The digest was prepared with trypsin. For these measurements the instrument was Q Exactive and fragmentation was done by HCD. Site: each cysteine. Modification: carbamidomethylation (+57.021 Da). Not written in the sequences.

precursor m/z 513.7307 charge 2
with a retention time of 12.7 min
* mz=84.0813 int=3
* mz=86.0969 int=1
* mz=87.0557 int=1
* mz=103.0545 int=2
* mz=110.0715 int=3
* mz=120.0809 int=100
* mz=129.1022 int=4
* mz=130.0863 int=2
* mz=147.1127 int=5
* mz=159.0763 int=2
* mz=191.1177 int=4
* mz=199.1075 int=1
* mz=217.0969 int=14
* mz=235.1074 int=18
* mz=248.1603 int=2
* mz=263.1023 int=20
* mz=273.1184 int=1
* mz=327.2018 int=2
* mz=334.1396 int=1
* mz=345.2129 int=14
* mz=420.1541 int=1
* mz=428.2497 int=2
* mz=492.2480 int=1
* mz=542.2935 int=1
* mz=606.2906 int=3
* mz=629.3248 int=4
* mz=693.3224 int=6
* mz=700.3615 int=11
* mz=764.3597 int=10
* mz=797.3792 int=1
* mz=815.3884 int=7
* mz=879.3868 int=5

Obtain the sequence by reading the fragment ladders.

At charge 2+, a precursor m/z of 513.7307 gives a neutral mass of 1025.447 Da.

y series from the C-terminal end, starting value H2O + H+ (19.018):
y1 147.1127: +128.0949 = K
y2 248.1603: +101.0476 = T
y3 345.2129: +97.0526 = P
y4 492.2480: +147.0351 = M(+15.99)
y5 606.2906: +114.0426 = N
y6 693.3224: +87.0318 = S
y7 764.3597: +71.0373 = A
y8 879.3868: +115.0271 = D
Step from the last y ion to MH+: 147.07 = F

b-ion ladder, read starting at the N-terminus, from a single proton (1.007):
b2 263.1023: +262.0950 = tentatively D + F, or M + M, order unknown
b3 334.1396: +71.0373 = A

The matched peptide reads FDASNM(ox)PTK and has a calculated mass of 1025.449 Da.

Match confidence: 99%
Fragment matches: 120.08 -> imm. F; 263.10 -> b2; 235.11 -> a2; 345.21 -> y3; 700.36 -> y7-CH4SO; 764.36 -> y7; 815.39 -> y8-CH4SO; 693.32 -> y6; 147.11 -> y1; 879.39 -> y8; 129.10 -> y1-H2O; 629.32 -> y6-CH4SO; 84.08 -> imm. K-NH3; 606.29 -> y5; 130.09 -> y1-NH3; 248.16 -> y2; 159.08 -> internal AS; 327.20 -> y3-H2O; 428.25 -> y4-CH4SO; 492.25 -> y4; 334.14 -> b3; 199.11 -> internal PT; 542.29 -> y5-CH4SO; 273.12 -> internal ASN; 87.06 -> imm. N; 420.15 -> internal ASNM(ox)